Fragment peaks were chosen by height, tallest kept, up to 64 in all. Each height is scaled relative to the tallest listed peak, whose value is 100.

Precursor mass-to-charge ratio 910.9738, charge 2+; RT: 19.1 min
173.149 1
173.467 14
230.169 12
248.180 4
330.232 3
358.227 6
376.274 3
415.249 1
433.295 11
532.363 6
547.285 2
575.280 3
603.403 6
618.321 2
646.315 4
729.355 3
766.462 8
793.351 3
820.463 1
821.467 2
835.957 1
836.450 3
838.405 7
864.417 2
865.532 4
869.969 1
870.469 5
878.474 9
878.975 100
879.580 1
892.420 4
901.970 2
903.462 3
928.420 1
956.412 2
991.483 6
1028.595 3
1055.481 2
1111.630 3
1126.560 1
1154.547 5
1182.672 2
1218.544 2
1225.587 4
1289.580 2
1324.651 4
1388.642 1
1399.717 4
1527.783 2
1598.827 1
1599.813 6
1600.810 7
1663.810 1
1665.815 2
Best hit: [TMT6plex]-QGC[Carbamidomethyl]AM[Oxidation]YVYAVGK[TMT6plex] (99%)
PTMs: a TMT 6/10/11-plex tag on the N-terminus, carbamidomethylation on C3, oxidation on M5 and a TMT 6/10/11-plex tag on K12; Elemental formula: C75[13C]8H131N17[15N]2O22S2; Theoretical neutral mass: 1819.9367 Da; Precursor mass error: -2.0 ppm; Intensity explained: 75%; Bonds covered: 11 of 11; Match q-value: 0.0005; Protein's organism: Chaetomium thermophilum; Neutral mass: 1819.933 Da
Marked peaks:
whole tag 230.169
a1 330.232
b1 358.227
y1 376.274
b2 415.249
y2 433.295
y3 532.363
a3 547.285
b3 575.280
y4 603.403
a4 618.321
b4 646.315
b5-CH4SO 729.355
y5 766.462
b5 793.351
y6 865.532
p-CH4SO++ 878.975
b6-CH4SO 892.420
p-H2O++ 901.970
a6 928.420
b6 956.412
b7-CH4SO 991.483
y7 1028.595
b7 1055.481
y8-CH4SO 1111.630
b8-CH4SO 1154.547
y9-CH4SO 1182.672
b8 1218.544
b9-CH4SO 1225.587
b9 1289.580
b10-CH4SO 1324.651
b10 1388.642
y11-CH4SO 1399.717

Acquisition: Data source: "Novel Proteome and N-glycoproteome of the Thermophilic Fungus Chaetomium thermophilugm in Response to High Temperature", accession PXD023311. Taxonomy: Thermochaetoides thermophila. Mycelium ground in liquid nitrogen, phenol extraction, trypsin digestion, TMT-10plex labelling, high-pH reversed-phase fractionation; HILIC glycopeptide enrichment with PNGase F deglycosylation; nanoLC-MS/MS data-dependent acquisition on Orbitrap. Digestion: trypsin. The instrument was Q Exactive Plus, and the fragmentation method was HCD.